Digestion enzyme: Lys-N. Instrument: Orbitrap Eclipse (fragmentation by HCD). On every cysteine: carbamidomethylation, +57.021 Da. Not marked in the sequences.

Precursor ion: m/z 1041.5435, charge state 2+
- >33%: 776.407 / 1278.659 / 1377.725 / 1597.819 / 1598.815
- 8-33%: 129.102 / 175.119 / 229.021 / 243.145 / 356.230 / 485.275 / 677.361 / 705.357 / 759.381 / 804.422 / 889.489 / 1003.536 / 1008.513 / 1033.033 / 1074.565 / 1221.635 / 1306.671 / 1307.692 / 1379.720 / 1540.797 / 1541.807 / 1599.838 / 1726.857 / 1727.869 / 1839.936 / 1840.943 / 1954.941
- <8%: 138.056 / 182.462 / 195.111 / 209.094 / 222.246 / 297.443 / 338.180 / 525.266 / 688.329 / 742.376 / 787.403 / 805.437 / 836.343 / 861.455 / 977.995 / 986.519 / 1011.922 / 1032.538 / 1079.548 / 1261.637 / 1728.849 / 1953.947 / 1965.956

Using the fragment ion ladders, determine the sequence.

The precursor at m/z 1041.5435, charge 2+, has a neutral mass of 2081.072 Da.

Stepping through the y ions from the C-terminus, beginning from water plus a proton (19.018):
y1 175.119: +156.101 = R
y2 338.180: +163.061 = Y
y? 776.407: +438.227 = unidentified residues
y? 889.489: +113.082 = L/I
y? 1003.536: +114.047 = N
y? 1074.565: +71.029 = A
y? 1221.635: +147.070 = F
y? 1278.659: +57.024 = G
y? 1377.725: +99.066 = V
y? 1540.797: +163.072 = Y
y? 1597.819: +57.022 = G
y? 1726.857: +129.038 = E
y? 1839.936: +113.079 = L/I
How far from the last y ion to MH+? 242.14 = a gap, perhaps E + L/I, or K + N

Starting from a proton (1.007), the b series reads from the N-terminus:
b2 243.145: +242.138 = a gap, perhaps E + L/I, or K + N
b3 356.230: +113.085 = L/I
b4 485.275: +129.045 = E
b6 705.357: +220.082 = a gap, perhaps G + Y
b7 804.422: +99.065 = V
b8 861.455: +57.033 = G
b9 1008.513: +147.058 = F
b10 1079.548: +71.035 = A
b12 1306.671: +227.123 = a gap, perhaps A + R, or L/I + N, or Q + V

Putting the steps together: <242.138>LEGYVGFANL<438.227>YR. This is not a full sequence. Read L as L or I.

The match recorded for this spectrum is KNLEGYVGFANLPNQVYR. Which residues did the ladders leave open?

KN accounts for the 242.138 gap (calc. 242.138).
PNQV accounts for the 438.227 gap (calc. 438.223).
Peptide mass: 2081.069 Da (calculated).

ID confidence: 0.99
Peak annotations: {"y1": 175.12, "y2": 338.18, "y6": 776.41, "y7": 889.49, "y8": 1003.54, "y9": 1074.57, "y10": 1221.64, "y11": 1278.66, "y12": 1377.73, "y13": 1540.80, "y14": 1597.82, "y15": 1726.86, "y16": 1839.94, "y17": 1953.95, "b2": 243.15, "b3": 356.23, "b4": 485.28, "b6": 705.36, "b7": 804.42, "b8": 861.46, "b9": 1008.51, "b10": 1079.55, "b12": 1306.67, "b14^2+": 759.38, "y8-NH3": 986.52, "y11-NH3": 1261.64, "b5-NH3": 525.27, "b6-NH3": 688.33, "b7-NH3": 787.40, "b16-NH3": 1727.87, "a6": 677.36, "precursor-H2O^2+": 1032.54, "precursor-NH3^2+": 1033.03, "y13 M+1": 1541.81, "y14 M+1": 1598.82, "y16 M+1": 1840.94, "y17 M+1": 1954.94}